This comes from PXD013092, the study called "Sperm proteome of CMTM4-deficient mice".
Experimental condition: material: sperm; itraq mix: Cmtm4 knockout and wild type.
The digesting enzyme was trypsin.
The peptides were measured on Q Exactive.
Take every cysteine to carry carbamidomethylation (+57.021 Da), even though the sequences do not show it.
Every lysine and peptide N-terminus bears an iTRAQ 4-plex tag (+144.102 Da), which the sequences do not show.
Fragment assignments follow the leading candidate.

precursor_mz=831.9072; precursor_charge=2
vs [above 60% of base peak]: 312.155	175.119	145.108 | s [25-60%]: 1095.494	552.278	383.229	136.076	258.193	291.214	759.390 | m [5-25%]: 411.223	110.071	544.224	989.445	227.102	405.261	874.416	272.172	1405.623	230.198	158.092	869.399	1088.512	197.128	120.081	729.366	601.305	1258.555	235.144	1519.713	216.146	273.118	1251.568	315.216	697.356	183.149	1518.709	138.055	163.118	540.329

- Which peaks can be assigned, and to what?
  175.119 [y1] | 145.108 [tag ion] | 1095.494 [y9] | 552.278 [y4] | 136.076 [Y immonium] | 258.193 [b1] | 544.224 [internal-PETTD] | 227.102 [internal-PE] | 405.261 [b2] | 1405.623 [y11] | 230.198 [a1] | 158.092 [y1-NH3] | 869.399 [y7] | 120.081 [F immonium] | 1258.555 [y10] | 273.118 [y2-NH3] | 540.329 [a3]

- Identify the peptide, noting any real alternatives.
  1) IFYPETTDVYDR, probability 0.99

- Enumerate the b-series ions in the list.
  b1 and b2.

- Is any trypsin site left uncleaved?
  Missed cleavages: none.

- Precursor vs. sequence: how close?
  Computed m/z 831.9102, giving -3.6 ppm error.